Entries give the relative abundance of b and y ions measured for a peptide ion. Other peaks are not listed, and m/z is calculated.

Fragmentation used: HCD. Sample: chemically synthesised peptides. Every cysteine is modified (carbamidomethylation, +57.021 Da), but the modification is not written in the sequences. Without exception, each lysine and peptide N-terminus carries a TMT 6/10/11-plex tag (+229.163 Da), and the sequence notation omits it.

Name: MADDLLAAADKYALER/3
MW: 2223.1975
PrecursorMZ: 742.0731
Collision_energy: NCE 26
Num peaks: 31
175.119 29 y1
304.162 2 y2
361.211 7 b1
417.246 3 y3
432.248 3 b2
488.283 2 y4
504.806 100 y6^2
547.275 17 b3
597.838 4 y8^2
633.356 6 y9^2
651.346 4 y5
662.302 22 b4
668.875 5 y10^2
725.417 4 y11^2
775.386 10 b5
781.959 38 y12^2
787.437 10 b11^2
839.472 27 y13^2
868.968 7 b12^2
888.470 6 b6
896.986 4 y14^2
904.487 8 b13^2
932.504 11 y15^2
959.507 3 b7
961.029 6 b14^2
1025.550 35 b15^2
1030.544 2 b8
1123.631 1 y7
1194.668 1 y8
1216.608 17 b10
1336.742 2 y10

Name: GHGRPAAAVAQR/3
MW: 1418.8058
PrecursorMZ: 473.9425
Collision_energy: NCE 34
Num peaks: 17
175.119 5 y1
287.192 1 b1
319.190 12 b4^2
374.215 1 y3
392.227 1 y8^2
403.235 2 b6^2
424.251 2 b2
438.754 19 b7^2
473.283 4 y4
474.272 100 b8^2
523.806 7 b9^2
544.320 2 y5
559.325 6 b10^2
615.357 3 y6
623.354 4 b11^2
783.447 8 y8
876.500 1 b7

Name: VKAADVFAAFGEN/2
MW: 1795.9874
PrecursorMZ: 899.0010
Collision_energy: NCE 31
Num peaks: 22
133.061 5 y1
262.103 2 y2
319.125 4 y3
329.239 2 b1
466.193 8 y4
521.837 13 b6^2
537.230 3 y5
595.371 28 b7^2
608.267 1 y6
630.889 66 b8^2
666.408 100 b9^2
686.497 2 b2
739.942 20 b10^2
757.534 1 b3
768.453 18 b11^2
828.571 1 b4
832.974 16 b12^2
943.598 7 b5
1042.666 4 b6
1189.734 5 b7
1260.772 6 b8
1331.809 6 b9

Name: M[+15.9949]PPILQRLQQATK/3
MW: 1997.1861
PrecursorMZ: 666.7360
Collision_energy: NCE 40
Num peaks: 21
376.276 33 y1
377.206 26 b1
474.258 2 b2
477.323 22 y2
537.335 4 y7^2
548.361 22 y3
601.364 2 y8^2
657.906 9 y9^2
676.419 18 y4
684.395 8 b4
714.448 4 y10^2
762.975 32 y11^2
797.479 4 b5
804.478 17 y5
811.501 100 y12^2
917.562 14 y6
1201.721 3 y8
1314.806 2 y9
1450.840 3 b10
1524.942 3 y11
1622.925 10 b12